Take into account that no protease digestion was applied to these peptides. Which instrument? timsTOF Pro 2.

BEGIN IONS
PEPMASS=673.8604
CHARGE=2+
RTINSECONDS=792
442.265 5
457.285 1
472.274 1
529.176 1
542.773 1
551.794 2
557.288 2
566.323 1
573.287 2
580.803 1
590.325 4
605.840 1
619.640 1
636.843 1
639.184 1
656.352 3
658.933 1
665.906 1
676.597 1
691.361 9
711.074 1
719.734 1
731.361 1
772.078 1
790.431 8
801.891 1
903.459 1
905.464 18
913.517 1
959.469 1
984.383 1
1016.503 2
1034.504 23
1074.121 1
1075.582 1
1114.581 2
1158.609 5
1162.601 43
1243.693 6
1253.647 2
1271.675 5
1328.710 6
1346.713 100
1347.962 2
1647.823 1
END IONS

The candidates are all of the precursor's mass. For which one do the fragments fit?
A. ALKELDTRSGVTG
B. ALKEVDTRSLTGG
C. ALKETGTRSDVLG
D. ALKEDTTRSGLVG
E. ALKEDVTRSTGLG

Which one? E, ALKEDVTRSTGLG. Matched b and y fragment ions: 5 for A, 9 for B, 6 for C, 7 for D and 12 for E.

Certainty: confident
Peak identities:
ion	m/z
y6	590.325
y7 +T	691.361
y8 +V	790.431
y9 +D	905.464
y10 +E	1034.504
y11 +K	1162.601
b4	442.265
b5 +D	557.288
b6 +V	656.352
b8 +TR	913.517
b11 +STG	1158.609
b12 +L	1271.675
y6-17	573.287
y10-18	1016.503
b10-17^2+	542.773
b12-18	1253.647
a12	1243.693
prec	1346.713